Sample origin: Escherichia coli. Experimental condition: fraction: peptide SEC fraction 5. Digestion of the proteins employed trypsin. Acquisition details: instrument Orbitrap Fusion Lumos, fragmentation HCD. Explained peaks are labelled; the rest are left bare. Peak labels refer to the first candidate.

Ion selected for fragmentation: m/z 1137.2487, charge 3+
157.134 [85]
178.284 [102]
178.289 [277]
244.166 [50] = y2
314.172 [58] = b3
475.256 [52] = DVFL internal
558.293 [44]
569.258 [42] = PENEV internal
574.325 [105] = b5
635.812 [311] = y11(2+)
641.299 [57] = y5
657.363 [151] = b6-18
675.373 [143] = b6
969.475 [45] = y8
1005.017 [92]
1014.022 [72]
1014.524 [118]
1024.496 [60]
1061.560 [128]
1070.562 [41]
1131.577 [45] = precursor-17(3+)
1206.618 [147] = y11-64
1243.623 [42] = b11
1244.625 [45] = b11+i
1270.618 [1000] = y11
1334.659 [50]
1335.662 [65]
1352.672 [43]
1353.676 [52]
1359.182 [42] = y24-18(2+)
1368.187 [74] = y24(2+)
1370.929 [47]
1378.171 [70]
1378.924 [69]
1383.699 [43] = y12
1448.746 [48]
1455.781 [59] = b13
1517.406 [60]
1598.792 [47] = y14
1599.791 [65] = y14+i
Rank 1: VDVFLTPENEVVINEINTLPGFTNISM(+15.99)YPK
How sure: probable
Mods: oxidation on M27
Molecular formula: C155H241N35O49S
Calculated mass: 3408.7163 Da
Mass error: +2.3 ppm
Bonds covered: 11 of 29
From protein: D-alanine--D-alanine ligase A (ddlA, P0A6J9)
Protein's organism: Escherichia coli
Precursor neutral mass: 3408.724 Da
Residues whose order the peaks leave open: V1-V3, F4-L5, P7-V11, V12-I13, N14-I16, N17-T18, P20-F22, T23-I25, S26-Y28, P29-K30